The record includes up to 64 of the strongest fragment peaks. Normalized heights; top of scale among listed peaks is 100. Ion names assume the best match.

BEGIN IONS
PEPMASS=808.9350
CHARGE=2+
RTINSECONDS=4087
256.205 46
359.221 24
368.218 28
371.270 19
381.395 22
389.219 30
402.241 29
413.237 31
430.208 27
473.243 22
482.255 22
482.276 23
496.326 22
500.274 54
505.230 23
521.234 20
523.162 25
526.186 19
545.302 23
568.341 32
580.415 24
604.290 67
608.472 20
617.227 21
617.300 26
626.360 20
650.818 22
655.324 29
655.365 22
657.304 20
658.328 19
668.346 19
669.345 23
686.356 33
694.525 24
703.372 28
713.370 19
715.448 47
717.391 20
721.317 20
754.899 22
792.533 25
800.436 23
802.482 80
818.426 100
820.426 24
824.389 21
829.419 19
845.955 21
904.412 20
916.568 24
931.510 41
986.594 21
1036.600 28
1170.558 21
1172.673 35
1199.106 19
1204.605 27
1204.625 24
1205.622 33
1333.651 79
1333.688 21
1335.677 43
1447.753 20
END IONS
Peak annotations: y4+ at 505.230, y5+ at 604.290, y6+ at 717.391, y7+ at 818.426, y8+ at 931.510, y10+ at 1204.625, y11+ at 1333.651, b3+ at 413.237, b4+ at 500.274, b5+ at 686.356, y11-H2O++ at 658.328, b4-H2O+ at 482.255, b5-H2O+ at 668.346, a2+ at 256.205, y10+ 13C at 1205.622
Peptide call: (+57.02)-LLESWLTLVQDDK, moderate

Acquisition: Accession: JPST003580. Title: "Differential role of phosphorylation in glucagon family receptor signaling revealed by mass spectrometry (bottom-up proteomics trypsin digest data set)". The specimen is from Homo sapiens. The proteins underwent trypsin digestion.